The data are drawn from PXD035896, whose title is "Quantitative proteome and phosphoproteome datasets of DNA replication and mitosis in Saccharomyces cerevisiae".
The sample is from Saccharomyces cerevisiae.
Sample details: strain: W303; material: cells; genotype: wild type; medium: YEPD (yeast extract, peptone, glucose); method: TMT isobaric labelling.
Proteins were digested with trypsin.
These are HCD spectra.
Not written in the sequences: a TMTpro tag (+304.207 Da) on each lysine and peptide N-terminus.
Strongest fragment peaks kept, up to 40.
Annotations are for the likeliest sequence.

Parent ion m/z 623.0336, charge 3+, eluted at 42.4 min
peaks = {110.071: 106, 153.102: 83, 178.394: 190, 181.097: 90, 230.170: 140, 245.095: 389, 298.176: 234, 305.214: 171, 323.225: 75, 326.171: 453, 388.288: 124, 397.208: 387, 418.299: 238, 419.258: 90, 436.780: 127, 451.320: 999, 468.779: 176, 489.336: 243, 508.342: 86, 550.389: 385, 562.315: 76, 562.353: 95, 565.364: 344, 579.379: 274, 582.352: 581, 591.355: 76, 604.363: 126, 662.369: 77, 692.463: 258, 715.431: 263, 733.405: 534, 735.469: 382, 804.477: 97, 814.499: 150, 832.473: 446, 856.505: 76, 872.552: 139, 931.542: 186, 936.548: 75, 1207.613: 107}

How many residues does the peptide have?
Residue count: 11.

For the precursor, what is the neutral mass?
The calculation (m/z − 1.00728) × 3 returns 1866.079 Da.

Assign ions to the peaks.
451.320 y1
579.379 y2
692.463 y3
936.548 y5
468.779 y5++
418.299 b1
489.336 b2
604.363 b3
733.405 b4
832.473 b5
931.542 b6
562.353 y2-NH3
872.552 y5-CH4SO
436.780 y5-CH4SO++
804.477 a5
305.214 tag ion

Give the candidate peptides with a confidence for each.
#1 IADEVVPM[Oxidation]IQK: firm, 99%

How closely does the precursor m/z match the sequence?
Error in ppm: +0.4 (calculated m/z 623.0333).

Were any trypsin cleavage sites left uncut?
No site was missed.